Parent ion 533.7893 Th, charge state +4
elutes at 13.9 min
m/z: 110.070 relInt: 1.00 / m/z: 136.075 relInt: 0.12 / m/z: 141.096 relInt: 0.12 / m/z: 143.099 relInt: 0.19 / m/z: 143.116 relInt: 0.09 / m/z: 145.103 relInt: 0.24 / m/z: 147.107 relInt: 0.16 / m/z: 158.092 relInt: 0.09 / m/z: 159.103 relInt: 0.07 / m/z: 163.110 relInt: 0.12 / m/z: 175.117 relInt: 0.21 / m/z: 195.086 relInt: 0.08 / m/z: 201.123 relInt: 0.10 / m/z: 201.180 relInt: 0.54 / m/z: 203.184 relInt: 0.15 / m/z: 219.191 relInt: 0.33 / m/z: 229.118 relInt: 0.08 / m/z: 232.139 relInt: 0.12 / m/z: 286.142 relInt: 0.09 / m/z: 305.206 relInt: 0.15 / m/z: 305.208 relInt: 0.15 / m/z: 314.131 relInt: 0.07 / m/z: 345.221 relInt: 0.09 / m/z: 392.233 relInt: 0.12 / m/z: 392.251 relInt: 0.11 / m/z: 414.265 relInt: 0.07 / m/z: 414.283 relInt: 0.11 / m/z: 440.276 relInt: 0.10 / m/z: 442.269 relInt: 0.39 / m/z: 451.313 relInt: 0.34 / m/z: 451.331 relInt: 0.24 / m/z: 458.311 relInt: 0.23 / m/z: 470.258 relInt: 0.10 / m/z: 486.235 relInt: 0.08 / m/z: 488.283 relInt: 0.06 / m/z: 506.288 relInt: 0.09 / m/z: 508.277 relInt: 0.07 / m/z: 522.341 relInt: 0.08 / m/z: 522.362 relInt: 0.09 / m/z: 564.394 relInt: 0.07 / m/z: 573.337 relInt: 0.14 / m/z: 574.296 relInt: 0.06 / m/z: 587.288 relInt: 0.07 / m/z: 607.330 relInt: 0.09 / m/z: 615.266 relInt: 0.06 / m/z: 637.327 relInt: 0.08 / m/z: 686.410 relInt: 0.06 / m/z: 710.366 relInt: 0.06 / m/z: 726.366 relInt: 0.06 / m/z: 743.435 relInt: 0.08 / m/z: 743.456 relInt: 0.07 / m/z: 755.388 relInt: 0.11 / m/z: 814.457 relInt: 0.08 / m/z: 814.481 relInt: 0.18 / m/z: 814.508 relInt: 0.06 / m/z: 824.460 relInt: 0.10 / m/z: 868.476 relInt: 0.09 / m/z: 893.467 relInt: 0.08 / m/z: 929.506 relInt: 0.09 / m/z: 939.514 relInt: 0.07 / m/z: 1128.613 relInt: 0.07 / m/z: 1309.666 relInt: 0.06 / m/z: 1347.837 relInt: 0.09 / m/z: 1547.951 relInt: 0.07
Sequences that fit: {"(itraq8)-HPSELAHGANAGLDIAVR": "99%"}
Mods: an iTRAQ 8-plex tag on the N-terminus
Molecular formula: C85[13C]7H150N29[15N]O28
Calculated monoisotopic mass: 2131.1441 Da
Matched intensity: 36%
Peak annotations:
110.070	imm. H
158.092	y1-17
175.117	y1
305.208	tag ion
314.131	int. PSE
345.221	y3
414.283	a1
442.269	b1
458.311	y4
470.258	b6^2
573.337	y5
686.410	y6
743.435	y7
755.388	b4
814.481	y8
868.476	b5
939.514	b6

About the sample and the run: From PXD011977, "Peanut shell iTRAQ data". Organism: Arachis hypogaea. Peptides were generated by digestion with trypsin. Mass spectrometer used: TripleTOF 5600.